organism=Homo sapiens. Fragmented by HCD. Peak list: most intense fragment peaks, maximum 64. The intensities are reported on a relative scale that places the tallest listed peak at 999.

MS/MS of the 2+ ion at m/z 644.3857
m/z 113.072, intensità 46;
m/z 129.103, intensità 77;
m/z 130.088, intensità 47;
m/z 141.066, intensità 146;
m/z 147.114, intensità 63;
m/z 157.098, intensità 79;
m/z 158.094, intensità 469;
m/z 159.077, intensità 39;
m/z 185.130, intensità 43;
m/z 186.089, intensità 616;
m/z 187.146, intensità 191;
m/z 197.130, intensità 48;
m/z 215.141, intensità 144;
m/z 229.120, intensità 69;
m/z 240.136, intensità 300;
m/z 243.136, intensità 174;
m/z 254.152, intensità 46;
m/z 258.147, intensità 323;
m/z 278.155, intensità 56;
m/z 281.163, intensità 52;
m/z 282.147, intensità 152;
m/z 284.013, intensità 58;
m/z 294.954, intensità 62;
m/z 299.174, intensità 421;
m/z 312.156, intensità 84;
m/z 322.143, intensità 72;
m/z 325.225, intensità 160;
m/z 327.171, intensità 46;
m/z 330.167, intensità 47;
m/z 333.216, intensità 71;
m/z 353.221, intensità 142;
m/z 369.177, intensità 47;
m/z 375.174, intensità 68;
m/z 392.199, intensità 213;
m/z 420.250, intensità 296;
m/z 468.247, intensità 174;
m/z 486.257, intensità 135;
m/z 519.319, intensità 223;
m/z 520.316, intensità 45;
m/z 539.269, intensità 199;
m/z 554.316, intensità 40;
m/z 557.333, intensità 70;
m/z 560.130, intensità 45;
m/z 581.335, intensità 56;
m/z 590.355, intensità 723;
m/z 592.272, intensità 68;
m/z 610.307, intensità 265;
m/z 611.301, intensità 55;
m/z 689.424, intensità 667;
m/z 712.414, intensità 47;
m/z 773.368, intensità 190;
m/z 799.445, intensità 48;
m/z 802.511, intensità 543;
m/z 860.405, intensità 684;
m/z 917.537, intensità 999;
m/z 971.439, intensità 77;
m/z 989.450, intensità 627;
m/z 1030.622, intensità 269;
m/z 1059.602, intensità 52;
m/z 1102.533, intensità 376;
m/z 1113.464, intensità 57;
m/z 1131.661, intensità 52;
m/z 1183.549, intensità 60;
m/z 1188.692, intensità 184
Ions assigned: y(1) 147.114, y(3) 333.216, y(4) 420.250, y(5) 519.319, y(6) 590.355, y(7) 689.424, y(8) 802.511, y(9) 917.537, y(10) 1030.622, y(11) 1131.661, y(12) 1188.692, b(2) 157.098, b(3) 258.147, b(5) 486.257, y(1)-17 130.088, y(11)-18(2+) 557.333, b(3)-18 240.136, b(4)-18 353.221, b(5)-18 468.247, b(6)-18 581.335, a(2) 129.103, GT-18 internal 141.066, GT internal 159.077, TL-28 internal 187.146, TL-18 internal 197.130, TL internal 215.141, LD internal 229.120, TLD-18 internal 312.156, TLD internal 330.167
Proposed peptide: VGTLDLVAVSSVK
Conf.: 99%
Other contenders: none
Mods: none | Elemental formula: C57H102N14O19 | Theoretical neutral mass: 1286.7446 Da | Precursor mass error: +9.5 ppm | Explained intensity: 52% | Bond coverage: 11 of 12 | From protein: Probable ATP-dependent RNA helicase DDX43 (DDX43, Q9NXZ2) | Residues: 450-462 | Organism: Homo sapiens | Measured neutral mass: 1286.757 Da